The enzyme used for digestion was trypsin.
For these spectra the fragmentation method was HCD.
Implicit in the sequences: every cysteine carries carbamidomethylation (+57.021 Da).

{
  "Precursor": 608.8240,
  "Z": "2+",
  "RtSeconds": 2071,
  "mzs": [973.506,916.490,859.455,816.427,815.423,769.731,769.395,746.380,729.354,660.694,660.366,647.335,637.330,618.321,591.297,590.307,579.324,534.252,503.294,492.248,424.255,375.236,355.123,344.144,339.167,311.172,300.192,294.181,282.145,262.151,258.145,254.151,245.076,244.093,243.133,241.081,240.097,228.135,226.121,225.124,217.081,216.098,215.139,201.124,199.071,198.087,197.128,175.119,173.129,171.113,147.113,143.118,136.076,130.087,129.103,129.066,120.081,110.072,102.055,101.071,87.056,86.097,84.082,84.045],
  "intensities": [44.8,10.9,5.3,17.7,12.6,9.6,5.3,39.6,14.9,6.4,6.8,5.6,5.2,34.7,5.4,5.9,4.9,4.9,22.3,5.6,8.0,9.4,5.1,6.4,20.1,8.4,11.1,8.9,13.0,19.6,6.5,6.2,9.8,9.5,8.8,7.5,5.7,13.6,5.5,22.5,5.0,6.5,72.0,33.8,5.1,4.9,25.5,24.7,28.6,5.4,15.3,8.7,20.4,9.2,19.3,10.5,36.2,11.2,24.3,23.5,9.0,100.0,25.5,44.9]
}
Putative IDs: {"ELGGLQDQLSR via the M+1 peak": "very likely", "EDVIIIGSENK": "long shot"}
More than one sequence is compatible with the scan.
Chemical formula: C50H86N16O19
Calculated monoisotopic mass: 1214.6255 Da
Explained intensity: 63%
Bond coverage: 8 of 10
Stretches of unproven order: E1-L2, G4-L5
Explained peaks (first sequence):
84.05: immonium E-H2O
86.10: immonium L/I
101.07: immonium Q
102.06: a1
143.12: int(LG-CO)
171.11: int(LG)
173.13: int(LS-CO)
175.12: y1
201.12: int(LS)
215.14: a2
216.10: int(QD-CO)
225.12: b2-H2O
228.14: int(LGG)
243.13: b2
244.09: int(QD)
262.15: y2
282.15: b3-H2O
339.17: b4-H2O
375.24: y3
503.29: y4
618.32: y5
729.35: y6-NH3
746.38: y6
916.49: y8
973.51: y9